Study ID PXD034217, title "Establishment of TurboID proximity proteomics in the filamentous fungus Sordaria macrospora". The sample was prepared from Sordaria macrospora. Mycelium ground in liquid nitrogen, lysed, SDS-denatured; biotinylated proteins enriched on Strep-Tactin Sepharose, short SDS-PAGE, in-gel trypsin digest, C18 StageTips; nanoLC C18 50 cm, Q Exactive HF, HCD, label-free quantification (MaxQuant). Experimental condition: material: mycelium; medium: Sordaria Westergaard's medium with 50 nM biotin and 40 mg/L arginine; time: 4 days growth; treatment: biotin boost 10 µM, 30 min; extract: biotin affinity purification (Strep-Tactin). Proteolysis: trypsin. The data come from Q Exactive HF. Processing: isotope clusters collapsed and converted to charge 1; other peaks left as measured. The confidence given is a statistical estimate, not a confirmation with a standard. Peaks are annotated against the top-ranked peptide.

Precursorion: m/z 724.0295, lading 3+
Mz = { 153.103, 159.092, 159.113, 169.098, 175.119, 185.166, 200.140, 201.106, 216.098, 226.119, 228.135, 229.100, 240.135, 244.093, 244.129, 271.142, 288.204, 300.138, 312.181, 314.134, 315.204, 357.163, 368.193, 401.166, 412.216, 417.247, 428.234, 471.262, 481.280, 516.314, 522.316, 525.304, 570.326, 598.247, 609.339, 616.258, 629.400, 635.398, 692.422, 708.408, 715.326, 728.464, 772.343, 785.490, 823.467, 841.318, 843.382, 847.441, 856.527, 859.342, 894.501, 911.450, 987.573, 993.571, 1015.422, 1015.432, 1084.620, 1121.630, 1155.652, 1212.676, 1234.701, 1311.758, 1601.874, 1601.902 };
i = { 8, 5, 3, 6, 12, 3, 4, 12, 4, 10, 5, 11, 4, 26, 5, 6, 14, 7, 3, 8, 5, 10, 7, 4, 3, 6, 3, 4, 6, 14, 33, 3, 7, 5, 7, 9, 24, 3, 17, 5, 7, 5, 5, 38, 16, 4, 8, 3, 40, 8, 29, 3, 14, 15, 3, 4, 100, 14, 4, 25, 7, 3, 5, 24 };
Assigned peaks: 175.119 -> y1, 288.204 -> y2, 417.247 -> y3, 516.314 -> y4, 629.400 -> y5, 315.204 -> y5^2, 728.464 -> y6, 785.490 -> y7, 856.527 -> y8, 987.573 -> y9, 1084.620 -> y10, 1155.652 -> y11, 1212.676 -> y12, 1311.758 -> y13, 244.093 -> b2, 859.342 -> b8, 1015.432 -> b10, 216.098 -> a2, 169.098 -> int(AP), 200.140 -> int(QV-28), 201.106 -> int(PM-28), 226.119 -> int(GAP), 228.135 -> int(QV), 229.100 -> int(PM), 300.138 -> int(APM), 314.134 -> int(PTD), 401.166 -> int(PTDS), 616.258 -> int(PTDSSQ)
Potential peptides:
* AD(+57.02)PTDSSQVGAPMAGVLVELR, 0.35
* (+57.02)-ADPTDSSQVGAPMAGVLVELR, 0.35
* other, 0.30